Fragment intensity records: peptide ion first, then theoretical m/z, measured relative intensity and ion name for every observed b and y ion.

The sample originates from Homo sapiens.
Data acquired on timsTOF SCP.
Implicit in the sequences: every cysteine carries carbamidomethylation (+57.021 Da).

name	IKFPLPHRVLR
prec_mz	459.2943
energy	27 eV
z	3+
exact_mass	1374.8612
Peak: 387.271 / 31 [y_3]
Peak: 389.246 / 29 [y_6(2+)]
Peak: 389.255 / 33 [b_3]
Peak: 445.788 / 57 [y_7(2+)]
Peak: 494.314 / 100 [y_8(2+)]
Peak: 495.306 / 55 [b_8(2+)]
Peak: 567.848 / 67 [y_9(2+)]
Peak: 599.392 / 37 [b_5]
Peak: 631.896 / 46 [y_10(2+)]
Peak: 987.621 / 22 [y_8]

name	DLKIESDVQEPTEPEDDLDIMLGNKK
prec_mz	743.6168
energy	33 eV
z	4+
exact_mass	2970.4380
Peak: 401.203 / 100 [b_7(2+)]
Peak: 470.297 / 29 [b_4]
Peak: 559.356 / 6 [y_5]
Peak: 579.288 / 69 [b_10(2+)]
Peak: 686.372 / 40 [b_6]
Peak: 744.374 / 84 [y_13(2+)]
Peak: 801.399 / 56 [b_7]
Peak: 900.467 / 44 [b_8]
Peak: 907.946 / 69 [y_16(2+)]
Peak: 1146.619 / 29 [y_10]
Peak: 1157.568 / 25 [b_10]

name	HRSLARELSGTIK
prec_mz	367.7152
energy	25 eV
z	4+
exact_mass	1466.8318
Peak: 294.167 / 56 [b_2]
Peak: 361.214 / 100 [b_6(2+)]
Peak: 418.266 / 87 [y_4]
Peak: 425.736 / 81 [b_7(2+)]
Peak: 482.278 / 74 [b_8(2+)]
Peak: 505.298 / 44 [y_5]
Peak: 525.794 / 40 [b_9(2+)]
Peak: 554.305 / 73 [b_10(2+)]
Peak: 604.828 / 40 [b_11(2+)]

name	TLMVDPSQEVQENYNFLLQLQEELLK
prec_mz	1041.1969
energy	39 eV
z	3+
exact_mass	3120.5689
Peak: 346.180 / 98 [b_3]
Peak: 373.281 / 83 [y_3]
Peak: 500.787 / 80 [y_8(2+)]
Peak: 502.324 / 74 [y_4]
Peak: 560.275 / 100 [b_5]
Peak: 631.366 / 68 [y_5]
Peak: 759.425 / 73 [y_6]
Peak: 872.509 / 73 [y_7]
Peak: 1000.567 / 43 [y_8]
Peak: 1011.531 / 76 [y_16(2+)]
Peak: 1100.529 / 20 [b_10]
Peak: 1113.651 / 21 [y_9]
Peak: 1357.630 / 74 [b_12]

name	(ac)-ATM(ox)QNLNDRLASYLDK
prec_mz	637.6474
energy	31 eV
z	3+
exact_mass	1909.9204
Peak: 262.140 / 46 [y_2]
Peak: 375.224 / 27 [y_3]
Peak: 483.274 / 35 [y_8(2+)]
Peak: 597.809 / 3 [y_10(2+)]
Peak: 625.319 / 37 [y_5]
Peak: 654.351 / 8 [y_11(2+)]
Peak: 696.356 / 27 [y_6]
Peak: 711.373 / 26 [y_12(2+)]
Peak: 775.402 / 42 [y_13(2+)]
Peak: 809.440 / 27 [y_7]
Peak: 848.920 / 100 [y_14(2+)]
Peak: 882.915 / 57 [b_15(2+)]
Peak: 899.444 / 44 [y_15(2+)]
Peak: 965.541 / 20 [y_8]

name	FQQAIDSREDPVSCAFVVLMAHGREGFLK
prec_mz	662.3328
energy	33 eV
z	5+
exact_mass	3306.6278
Peak: 276.134 / 44 [b_2]
Peak: 403.730 / 40 [y_7(2+)]
Peak: 404.193 / 30 [b_3]
Peak: 407.265 / 49 [y_3]
Peak: 472.259 / 93 [y_8(2+)]
Peak: 475.230 / 54 [b_4]
Peak: 507.778 / 37 [y_9(2+)]
Peak: 573.298 / 61 [y_10(2+)]
Peak: 588.314 / 44 [b_5]
Peak: 595.775 / 62 [b_10(2+)]
Peak: 629.840 / 58 [y_11(2+)]
Peak: 644.302 / 70 [b_11(2+)]
Peak: 679.374 / 69 [y_12(2+)]
Peak: 693.836 / 58 [b_12(2+)]
Peak: 703.341 / 54 [b_6]
Peak: 728.908 / 75 [y_13(2+)]
Peak: 737.352 / 58 [b_13(2+)]
Peak: 802.443 / 49 [y_14(2+)]
Peak: 806.452 / 45 [y_7]
Peak: 837.961 / 65 [y_15(2+)]
Peak: 917.976 / 100 [y_16(2+)]
Peak: 943.511 / 27 [y_8]
Peak: 1014.548 / 68 [y_9]
Peak: 1059.553 / 71 [y_19(2+)]
Peak: 1190.544 / 47 [b_10]
Peak: 1258.672 / 5 [y_11]

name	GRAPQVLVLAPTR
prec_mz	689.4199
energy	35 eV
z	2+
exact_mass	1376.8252
Peak: 373.219 / 77 [y_3]
Peak: 382.220 / 85 [b_4]
Peak: 510.278 / 77 [b_5]
Peak: 656.409 / 67 [y_6]
Peak: 769.493 / 91 [y_7]
Peak: 821.499 / 42 [b_8]
Peak: 934.583 / 68 [b_9]
Peak: 1005.620 / 74 [b_10]
Peak: 1093.673 / 100 [y_10]

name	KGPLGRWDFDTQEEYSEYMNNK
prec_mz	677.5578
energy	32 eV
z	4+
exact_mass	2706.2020
Peak: 261.156 / 54 [y_2]
Peak: 398.235 / 60 [b_7(2+)]
Peak: 455.748 / 100 [b_8(2+)]
Peak: 506.239 / 61 [y_4]
Peak: 586.796 / 14 [b_10(2+)]
Peak: 637.320 / 60 [b_11(2+)]
Peak: 669.302 / 31 [y_5]
Peak: 701.349 / 62 [b_12(2+)]
Peak: 765.870 / 50 [b_13(2+)]
Peak: 798.345 / 41 [y_6]
Peak: 830.392 / 79 [b_14(2+)]
Peak: 885.377 / 38 [y_7]
Peak: 1048.440 / 61 [y_8]

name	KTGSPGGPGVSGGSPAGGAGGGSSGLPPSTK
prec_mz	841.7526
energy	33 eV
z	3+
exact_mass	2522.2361
Peak: 529.298 / 70 [y_5]
Peak: 642.382 / 100 [y_6]
Peak: 699.355 / 70 [y_17(2+)]
Peak: 699.404 / 91 [y_7]
Peak: 740.363 / 63 [b_19(2+)]
Peak: 797.384 / 50 [b_21(2+)]
Peak: 843.408 / 81 [y_21(2+)]
Peak: 869.411 / 81 [b_23(2+)]
Peak: 930.489 / 8 [y_10]
Peak: 987.511 / 65 [y_11]
Peak: 997.980 / 67 [b_26(2+)]
Peak: 998.490 / 82 [y_25(2+)]
Peak: 1039.517 / 70 [b_13]
Peak: 1044.532 / 13 [y_12]
Peak: 1046.506 / 65 [b_27(2+)]
Peak: 1126.549 / 36 [b_14]
Peak: 1138.549 / 82 [b_29(2+)]
Peak: 1229.612 / 80 [y_15]
Peak: 1397.702 / 45 [y_17]

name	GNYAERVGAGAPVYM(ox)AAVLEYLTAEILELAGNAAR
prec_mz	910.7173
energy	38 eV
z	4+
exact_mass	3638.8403
Peak: 336.693 / 78 [y_7(2+)]
Peak: 431.236 / 46 [y_4]
Peak: 488.258 / 37 [y_5]
Peak: 523.754 / 57 [b_11(2+)]
Peak: 559.295 / 100 [y_6]
Peak: 572.281 / 48 [b_12(2+)]
Peak: 672.379 / 38 [y_7]
Peak: 703.347 / 46 [b_14(2+)]
Peak: 776.864 / 42 [b_15(2+)]
Peak: 801.421 / 46 [y_8]
Peak: 847.406 / 13 [b_8]
Peak: 847.901 / 39 [b_17(2+)]
Peak: 914.505 / 34 [y_9]
Peak: 918.443 / 37 [b_9]
Peak: 953.978 / 27 [b_19(2+)]
Peak: 1018.499 / 51 [b_20(2+)]
Peak: 1046.501 / 24 [b_11]
Peak: 1156.573 / 49 [b_22(2+)]
Peak: 1199.620 / 32 [y_22(2+)]